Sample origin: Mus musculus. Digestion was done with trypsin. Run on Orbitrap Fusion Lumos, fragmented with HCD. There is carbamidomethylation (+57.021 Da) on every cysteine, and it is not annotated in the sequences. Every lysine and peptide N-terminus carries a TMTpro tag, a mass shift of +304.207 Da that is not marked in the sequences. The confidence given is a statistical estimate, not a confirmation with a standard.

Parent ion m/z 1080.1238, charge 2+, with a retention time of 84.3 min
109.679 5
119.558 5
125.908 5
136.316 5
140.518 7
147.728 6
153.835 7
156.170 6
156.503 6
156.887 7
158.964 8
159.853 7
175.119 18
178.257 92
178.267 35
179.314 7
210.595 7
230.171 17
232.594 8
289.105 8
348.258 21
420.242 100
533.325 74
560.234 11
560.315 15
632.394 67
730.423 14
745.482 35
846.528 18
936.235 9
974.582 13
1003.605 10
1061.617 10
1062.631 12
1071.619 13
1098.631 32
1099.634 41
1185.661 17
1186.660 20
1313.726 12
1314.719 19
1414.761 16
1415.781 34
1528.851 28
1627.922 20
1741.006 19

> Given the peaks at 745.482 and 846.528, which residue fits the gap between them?
The gap equals 101.046 and corresponds to threonine (T), which has a residue mass of 101.048.

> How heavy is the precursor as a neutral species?
Neutral mass = 2 × (m/z − 1.00728) = 2158.233 Da.

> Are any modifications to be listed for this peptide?
No, there is none to report.

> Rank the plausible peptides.
DIVLTQSPASLAVSLGQR
ID confidence: 0.99

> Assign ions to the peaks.
y1	175.119
y5	560.315
y7	730.423
y11	1098.631
y12	1185.661
y13	1313.726
y14	1414.761
b1	420.242
b2	533.325
b3	632.394
b4	745.482
b5	846.528
b6	974.582
b7	1061.617
precursor-NH3²⁺	1071.619
y11 13C	1099.634
y12 13C	1186.660
y13 13C	1314.719